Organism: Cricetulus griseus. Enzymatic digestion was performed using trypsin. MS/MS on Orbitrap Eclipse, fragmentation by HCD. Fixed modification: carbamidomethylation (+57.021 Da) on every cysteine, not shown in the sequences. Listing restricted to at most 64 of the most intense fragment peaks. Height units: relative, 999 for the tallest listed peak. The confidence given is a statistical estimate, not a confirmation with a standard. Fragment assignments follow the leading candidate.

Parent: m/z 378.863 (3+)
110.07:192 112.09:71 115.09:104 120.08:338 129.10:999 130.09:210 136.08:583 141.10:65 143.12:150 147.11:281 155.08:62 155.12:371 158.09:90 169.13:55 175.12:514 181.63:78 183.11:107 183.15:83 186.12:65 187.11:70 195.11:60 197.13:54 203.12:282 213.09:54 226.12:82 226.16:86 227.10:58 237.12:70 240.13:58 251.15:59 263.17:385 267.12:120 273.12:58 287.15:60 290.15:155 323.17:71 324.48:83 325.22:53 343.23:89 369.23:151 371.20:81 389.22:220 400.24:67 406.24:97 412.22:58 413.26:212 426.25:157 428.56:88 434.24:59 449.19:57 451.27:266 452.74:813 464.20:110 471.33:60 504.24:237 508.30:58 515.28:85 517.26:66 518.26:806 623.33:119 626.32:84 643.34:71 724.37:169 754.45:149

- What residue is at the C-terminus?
  R = arginine.

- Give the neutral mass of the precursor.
  1133.567 Da = 3 × (m/z − 1.00728).

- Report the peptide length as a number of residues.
  Residue count: 9.

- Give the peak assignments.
  175.12 = y1 +R, 369.23 = y3 +PP, 263.17 = y4²⁺ +R, 371.20 = y6²⁺ +TD, 452.74 = y7²⁺ +Y, 518.26 = y8²⁺ +M, 158.09 = y1-NH3, 508.30 = y4-NH3, 623.33 = y5-NH3, 724.37 = y6-NH3, 203.12 = a2, 112.09 = imm R-NH3, 136.08 = imm Y

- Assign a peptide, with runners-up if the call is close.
  VMYTDRPPR 99%

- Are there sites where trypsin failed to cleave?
  Missed cleavages: none.

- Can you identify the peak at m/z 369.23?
  Peak m/z 369.23 -> y3: the last 3 residues (PPR), charge 1+.

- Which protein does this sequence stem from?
  3'-5' exoribonuclease HELZ2 (Helz2, A0A9J7G412), residues 849 to 857; number of other genes with the same peptide: 3.

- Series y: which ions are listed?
  y1, y3, y4, y6, y7 and y8.